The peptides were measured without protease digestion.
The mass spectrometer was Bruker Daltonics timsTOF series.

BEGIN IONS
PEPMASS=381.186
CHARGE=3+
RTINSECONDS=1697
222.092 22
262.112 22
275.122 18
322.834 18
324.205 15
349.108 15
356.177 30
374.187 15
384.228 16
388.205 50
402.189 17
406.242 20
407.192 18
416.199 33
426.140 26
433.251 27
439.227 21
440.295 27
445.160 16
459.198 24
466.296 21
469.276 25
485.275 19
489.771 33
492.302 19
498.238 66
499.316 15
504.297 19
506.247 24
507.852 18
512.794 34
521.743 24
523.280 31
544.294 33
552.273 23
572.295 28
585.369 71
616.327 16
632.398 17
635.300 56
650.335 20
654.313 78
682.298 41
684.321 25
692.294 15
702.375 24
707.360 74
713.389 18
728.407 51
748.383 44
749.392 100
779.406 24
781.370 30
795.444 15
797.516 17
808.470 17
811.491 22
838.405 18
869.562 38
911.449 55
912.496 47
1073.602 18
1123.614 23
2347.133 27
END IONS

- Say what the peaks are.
  262.112	y2
498.238	y4
521.743	y8(2+)
635.300	y5
748.383	y6
781.370	b6
911.449	y7

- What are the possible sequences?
  VMYLHHVGW
How sure: 0.99
Runners-up: none

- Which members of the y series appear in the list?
  y2, y4, y5, y6, y7 and y8.

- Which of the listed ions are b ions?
  b6.